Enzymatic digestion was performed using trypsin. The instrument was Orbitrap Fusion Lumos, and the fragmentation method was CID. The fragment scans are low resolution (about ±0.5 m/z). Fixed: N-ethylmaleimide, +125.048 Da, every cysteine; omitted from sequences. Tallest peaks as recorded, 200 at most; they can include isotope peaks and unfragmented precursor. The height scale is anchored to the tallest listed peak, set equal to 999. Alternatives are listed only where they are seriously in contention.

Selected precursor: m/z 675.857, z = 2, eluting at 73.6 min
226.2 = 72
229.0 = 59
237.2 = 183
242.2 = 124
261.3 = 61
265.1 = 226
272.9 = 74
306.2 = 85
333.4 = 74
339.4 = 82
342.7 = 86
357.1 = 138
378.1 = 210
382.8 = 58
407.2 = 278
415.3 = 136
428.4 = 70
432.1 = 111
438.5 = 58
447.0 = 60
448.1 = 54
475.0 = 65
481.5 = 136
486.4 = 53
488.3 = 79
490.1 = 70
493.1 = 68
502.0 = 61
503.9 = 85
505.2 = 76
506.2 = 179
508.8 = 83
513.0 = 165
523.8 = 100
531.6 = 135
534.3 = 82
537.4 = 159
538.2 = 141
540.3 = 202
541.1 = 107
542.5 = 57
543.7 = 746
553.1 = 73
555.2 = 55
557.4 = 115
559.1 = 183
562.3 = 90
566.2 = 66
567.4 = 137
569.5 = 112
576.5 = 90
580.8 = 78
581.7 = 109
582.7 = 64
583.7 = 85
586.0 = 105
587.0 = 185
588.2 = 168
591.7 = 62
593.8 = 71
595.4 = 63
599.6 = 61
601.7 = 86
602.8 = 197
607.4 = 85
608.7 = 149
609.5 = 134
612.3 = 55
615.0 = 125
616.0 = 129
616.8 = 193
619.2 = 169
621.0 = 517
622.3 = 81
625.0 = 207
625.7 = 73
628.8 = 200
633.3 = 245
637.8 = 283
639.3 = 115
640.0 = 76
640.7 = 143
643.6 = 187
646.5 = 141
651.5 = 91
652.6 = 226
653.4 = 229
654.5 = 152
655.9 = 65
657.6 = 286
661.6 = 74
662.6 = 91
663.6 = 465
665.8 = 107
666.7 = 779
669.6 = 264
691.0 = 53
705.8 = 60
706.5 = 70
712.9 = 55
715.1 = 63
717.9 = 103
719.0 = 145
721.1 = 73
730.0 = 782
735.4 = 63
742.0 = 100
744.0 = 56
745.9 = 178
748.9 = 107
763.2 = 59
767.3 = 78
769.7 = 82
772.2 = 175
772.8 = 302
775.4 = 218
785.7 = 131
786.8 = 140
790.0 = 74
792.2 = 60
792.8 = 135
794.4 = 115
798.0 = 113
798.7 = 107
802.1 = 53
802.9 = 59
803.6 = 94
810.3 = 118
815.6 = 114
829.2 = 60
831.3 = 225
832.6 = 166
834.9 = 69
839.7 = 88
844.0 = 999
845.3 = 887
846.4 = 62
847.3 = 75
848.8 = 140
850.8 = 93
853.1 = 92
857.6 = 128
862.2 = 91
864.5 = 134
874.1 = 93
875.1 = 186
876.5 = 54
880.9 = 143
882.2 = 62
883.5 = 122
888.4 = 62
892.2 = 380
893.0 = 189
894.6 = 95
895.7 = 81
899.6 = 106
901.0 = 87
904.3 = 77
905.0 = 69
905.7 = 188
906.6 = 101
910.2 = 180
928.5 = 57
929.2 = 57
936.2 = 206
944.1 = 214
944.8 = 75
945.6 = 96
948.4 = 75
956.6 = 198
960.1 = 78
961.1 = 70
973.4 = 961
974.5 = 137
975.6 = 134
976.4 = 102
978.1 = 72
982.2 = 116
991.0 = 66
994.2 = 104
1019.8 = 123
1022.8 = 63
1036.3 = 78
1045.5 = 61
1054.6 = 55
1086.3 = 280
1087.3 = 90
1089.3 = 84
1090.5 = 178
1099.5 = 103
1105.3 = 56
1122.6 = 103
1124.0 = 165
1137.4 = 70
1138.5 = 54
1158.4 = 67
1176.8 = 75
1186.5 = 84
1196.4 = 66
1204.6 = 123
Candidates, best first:
* TYLQDPIITMR - high
Modifications: none | Bonds covered: 8 of 10 | Precursor neutral mass: 1349.699 Da
Peak assignments: 265.1 b2, 306.2 y2, 378.1 b3, 407.2 y3, 506.2 b4, 543.7 y9++, 621.0 b5, 633.3 y5, 666.7 precursor-H2O++, 730.0 y6, 831.3 b7, 845.3 y7, 846.4 y7 13C, 973.4 y8, 974.5 y8 13C, 1045.5 b9, 1086.3 y9, 1087.3 y9 13C, 1158.4 b10-H2O